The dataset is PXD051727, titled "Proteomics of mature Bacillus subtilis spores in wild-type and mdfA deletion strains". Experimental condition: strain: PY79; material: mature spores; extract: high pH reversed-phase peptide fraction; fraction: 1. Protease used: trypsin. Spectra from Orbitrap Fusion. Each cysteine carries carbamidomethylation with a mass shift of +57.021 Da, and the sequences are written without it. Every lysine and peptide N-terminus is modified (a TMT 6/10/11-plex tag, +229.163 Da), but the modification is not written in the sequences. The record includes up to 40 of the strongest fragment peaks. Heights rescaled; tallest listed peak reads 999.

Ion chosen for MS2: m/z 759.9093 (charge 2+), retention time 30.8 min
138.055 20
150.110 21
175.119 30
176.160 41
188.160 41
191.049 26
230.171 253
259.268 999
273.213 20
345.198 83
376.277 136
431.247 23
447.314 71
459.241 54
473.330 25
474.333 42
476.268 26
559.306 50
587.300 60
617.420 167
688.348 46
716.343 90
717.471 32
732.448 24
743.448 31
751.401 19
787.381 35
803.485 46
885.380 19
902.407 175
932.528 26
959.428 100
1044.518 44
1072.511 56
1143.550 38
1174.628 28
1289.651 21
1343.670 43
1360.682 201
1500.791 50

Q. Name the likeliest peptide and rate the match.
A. DNQEADGLAK (99%)

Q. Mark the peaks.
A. 376.277 is y1 +K; 447.314 is y2 +A; 617.420 is y4 +GL; 732.448 is y5 +D; 803.485 is y6 +A; 932.528 is y7 +E; 1174.628 is y9 +NQ; 345.198 is b1 +D; 459.241 is b2 +N; 587.300 is b3 +Q; 716.343 is b4 +E; 787.381 is b5 +A; 902.407 is b6 +D; 959.428 is b7 +G; 1072.511 is b8 +L; 1143.550 is b9 +A; 885.380 is b6-NH3; 431.247 is a2; 559.306 is a3; 688.348 is a4; 1044.518 is a8; 751.401 is precursor-NH3^2; 230.171 is whole tag

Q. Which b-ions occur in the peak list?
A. b1, b2, b3, b4, b5, b6, b7, b8 and b9.

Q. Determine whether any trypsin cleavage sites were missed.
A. None present.

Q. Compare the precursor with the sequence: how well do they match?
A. The mass error is -3.3 ppm, as the calculated m/z is 759.9118.